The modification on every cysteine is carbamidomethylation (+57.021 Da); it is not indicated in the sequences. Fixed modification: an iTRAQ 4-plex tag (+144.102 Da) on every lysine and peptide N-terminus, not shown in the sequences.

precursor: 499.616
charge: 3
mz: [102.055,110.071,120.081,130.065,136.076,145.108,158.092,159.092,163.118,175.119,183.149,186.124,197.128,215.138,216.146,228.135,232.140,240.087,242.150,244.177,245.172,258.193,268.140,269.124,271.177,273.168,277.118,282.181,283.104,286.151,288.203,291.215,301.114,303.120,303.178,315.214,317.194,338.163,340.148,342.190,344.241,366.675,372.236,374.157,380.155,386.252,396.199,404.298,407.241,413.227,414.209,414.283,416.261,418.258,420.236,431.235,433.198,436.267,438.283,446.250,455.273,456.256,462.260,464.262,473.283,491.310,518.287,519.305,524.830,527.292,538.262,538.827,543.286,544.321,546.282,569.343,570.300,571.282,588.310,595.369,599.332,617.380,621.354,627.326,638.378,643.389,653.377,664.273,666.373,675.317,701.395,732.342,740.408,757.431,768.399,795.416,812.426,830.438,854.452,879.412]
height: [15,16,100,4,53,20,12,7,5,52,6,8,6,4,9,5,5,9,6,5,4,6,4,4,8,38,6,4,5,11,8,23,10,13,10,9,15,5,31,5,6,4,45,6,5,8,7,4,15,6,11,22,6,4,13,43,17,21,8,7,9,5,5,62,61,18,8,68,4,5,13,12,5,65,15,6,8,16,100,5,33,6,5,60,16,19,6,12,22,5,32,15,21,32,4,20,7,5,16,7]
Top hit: ATFYLNVLQQR (prob. 99%)
Elemental formula: C66[13C]3H109N18[15N]O18
Explained intensity: 42%
Backbone bonds with an ion: 10 of 10
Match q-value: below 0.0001
Protein: Coatomer subunit gamma-2 (Copg2, Q9QXK3)
Neutral mass: 1495.826 Da
Annotated peaks: 120.081 [Imm-F] | 136.076 [Imm-Y] | 145.108 [cleaved tag] | 158.092 [y1-NH3] | 175.119 [y1] | 216.146 [b1] | 286.151 [y2-NH3] | 303.178 [y2] | 317.194 [b2] | 413.227 [y3-H2O] | 414.209 [y3-NH3] | 431.235 [y3] | 436.267 [a3] | 446.250 [b3-H2O] | 464.262 [b3] | 527.292 [y4-NH3] | 538.262 [FYLN internal] | 544.321 [y4] | 599.332 [a4] | 627.326 [b4] | 643.389 [y5] | 740.408 [b5] | 757.431 [y6] | 854.452 [b6]

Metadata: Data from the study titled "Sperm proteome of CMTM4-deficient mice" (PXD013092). This one is from Mus musculus. Sample conditions: material: sperm; itraq mix: Cmtm4 knockout and wild type. Protein cleavage by trypsin. The peptides were measured on Q Exactive.